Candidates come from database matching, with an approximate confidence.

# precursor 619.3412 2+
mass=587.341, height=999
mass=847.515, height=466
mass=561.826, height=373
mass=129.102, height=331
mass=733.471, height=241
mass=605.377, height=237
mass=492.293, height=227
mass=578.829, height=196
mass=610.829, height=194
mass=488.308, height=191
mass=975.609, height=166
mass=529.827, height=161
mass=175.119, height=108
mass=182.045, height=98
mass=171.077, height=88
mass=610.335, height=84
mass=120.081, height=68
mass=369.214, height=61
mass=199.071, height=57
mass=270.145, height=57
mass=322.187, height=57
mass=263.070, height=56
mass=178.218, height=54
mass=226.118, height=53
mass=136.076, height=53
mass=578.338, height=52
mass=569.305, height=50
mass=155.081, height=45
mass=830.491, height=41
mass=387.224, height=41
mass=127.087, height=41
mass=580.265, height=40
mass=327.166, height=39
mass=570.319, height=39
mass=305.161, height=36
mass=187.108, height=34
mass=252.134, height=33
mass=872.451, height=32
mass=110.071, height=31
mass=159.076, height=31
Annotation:
| m/z | ion |
|---|---|
| 587.34 | precursor-CH4SO++ |
| 847.52 | y7+ |
| 561.83 | y9++ |
| 733.47 | y6+ |
| 605.38 | y5+ |
| 492.29 | y4+ |
| 610.83 | precursor-NH3++ |
| 488.31 | y8++ |
| 975.61 | y8+ |
| 529.83 | y9-CH4SO++ |
| 175.12 | y1+ |
| 610.34 | precursor-H2O++ |
| 120.08 | imm F |
| 199.07 | b2-CH4SO+ |
| 322.19 | y2+ |
| 263.07 | b2+ |
| 569.31 | b5-CH4SO+ |
| 830.49 | y7-NH3+ |
| 327.17 | b3-CH4SO+ |
| 305.16 | y2-NH3+ |
Possible peptides: {"DM[Oxidation]KNKLGIFR": "99%"}
Calculated monoisotopic mass: 1236.6649 Da
Cleavages seen: 8 of 9
Protein's organism: Homo sapiens
Neutral mass: 1236.668 Da

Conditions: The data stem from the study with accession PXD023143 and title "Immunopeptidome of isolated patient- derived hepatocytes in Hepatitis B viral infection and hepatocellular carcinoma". Sample from Homo sapiens. Conditions of this sample: extract: HLA-I bound peptides (immunoprecipitation). No enzymatic digestion preceded the measurement of these peptides. Spectra from Orbitrap Fusion Lumos, fragmentation method HCD.